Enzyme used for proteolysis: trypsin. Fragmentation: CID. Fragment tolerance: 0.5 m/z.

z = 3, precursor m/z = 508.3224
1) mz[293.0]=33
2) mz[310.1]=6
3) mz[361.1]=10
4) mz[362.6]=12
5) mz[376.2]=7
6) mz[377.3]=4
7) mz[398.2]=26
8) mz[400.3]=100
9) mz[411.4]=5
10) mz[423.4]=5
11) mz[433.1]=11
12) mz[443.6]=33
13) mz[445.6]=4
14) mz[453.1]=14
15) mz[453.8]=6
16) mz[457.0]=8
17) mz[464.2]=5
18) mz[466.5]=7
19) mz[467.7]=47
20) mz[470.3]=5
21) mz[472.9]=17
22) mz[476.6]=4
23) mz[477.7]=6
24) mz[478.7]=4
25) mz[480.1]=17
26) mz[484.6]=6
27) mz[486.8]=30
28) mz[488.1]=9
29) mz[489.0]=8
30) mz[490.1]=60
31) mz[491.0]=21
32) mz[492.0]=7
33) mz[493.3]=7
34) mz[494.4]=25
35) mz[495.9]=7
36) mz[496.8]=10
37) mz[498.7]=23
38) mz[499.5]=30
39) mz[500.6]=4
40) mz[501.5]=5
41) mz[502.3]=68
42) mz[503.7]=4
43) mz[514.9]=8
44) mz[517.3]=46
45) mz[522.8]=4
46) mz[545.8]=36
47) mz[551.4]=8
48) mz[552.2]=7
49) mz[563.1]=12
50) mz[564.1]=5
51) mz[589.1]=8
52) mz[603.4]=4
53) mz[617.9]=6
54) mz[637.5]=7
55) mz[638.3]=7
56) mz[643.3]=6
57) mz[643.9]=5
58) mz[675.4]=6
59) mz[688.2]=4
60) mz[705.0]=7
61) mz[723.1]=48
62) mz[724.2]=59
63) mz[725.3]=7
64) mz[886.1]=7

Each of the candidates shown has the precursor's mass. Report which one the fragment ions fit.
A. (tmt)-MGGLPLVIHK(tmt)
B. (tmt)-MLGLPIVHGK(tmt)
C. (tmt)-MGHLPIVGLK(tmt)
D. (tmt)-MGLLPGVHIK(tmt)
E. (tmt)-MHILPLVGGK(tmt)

E

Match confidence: very strong
Fragment ions:
- 400.3: y6++
- 502.3: p-H2O+++
- 490.1: y3+
- 724.2: b4+
- 467.7: b6++
- 517.3: b7++
- 545.8: b8++
- 491.0: y3+ isotope
- 480.1: b2-H2O+
- 362.6: b4++
- 433.1: y2+
- 361.1: b1+
- 589.1: y4+
- 457.0: y7++
- 725.3: b4+ isotope
- 376.2: y1+